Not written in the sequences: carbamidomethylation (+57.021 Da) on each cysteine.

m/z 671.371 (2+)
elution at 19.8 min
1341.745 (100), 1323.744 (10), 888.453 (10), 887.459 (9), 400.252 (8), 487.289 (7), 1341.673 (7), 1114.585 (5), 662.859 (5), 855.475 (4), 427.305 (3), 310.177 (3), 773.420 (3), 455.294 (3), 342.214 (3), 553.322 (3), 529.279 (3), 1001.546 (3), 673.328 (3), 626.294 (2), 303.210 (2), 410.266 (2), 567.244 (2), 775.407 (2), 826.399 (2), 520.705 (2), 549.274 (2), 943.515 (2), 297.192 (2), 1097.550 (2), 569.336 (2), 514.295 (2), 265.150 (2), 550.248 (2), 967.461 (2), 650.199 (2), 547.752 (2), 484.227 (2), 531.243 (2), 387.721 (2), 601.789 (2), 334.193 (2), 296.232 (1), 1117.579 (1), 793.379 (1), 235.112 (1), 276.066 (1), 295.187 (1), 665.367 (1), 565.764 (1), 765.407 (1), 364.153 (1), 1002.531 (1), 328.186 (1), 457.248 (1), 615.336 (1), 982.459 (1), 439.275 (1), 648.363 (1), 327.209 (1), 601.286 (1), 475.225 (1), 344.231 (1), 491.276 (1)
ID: KVNLNTGQSPGVK
Est. probability: 0.99
Could also be: nothing close
Modified residues: none; Calculated mass: 1340.7412 Da; Intensity explained: 59%; Backbone bonds with an ion: 7 of 12; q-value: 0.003; Cleavage: one end was not made by the enzyme
Identified fragments:
| m/z | ion |
|---|---|
| 1341.745 | precursor |
| 887.459 | y9 |
| 400.252 | y4 |
| 487.289 | y5 |
| 1114.585 | y11 |
| 662.859 | precursor-NH3²⁺ |
| 855.475 | b8 |
| 427.305 | a4 |
| 773.420 | y8 |
| 455.294 | b4 |
| 342.214 | b3 |
| 549.274 | y11-NH3²⁺ |
| 1097.550 | y11-NH3 |
| 569.336 | b5 |
| 615.336 | y6 |

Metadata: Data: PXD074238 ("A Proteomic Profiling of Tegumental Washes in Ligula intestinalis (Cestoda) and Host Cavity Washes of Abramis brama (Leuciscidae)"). The proteins underwent trypsin digestion. Data were collected on timsTOF Pro.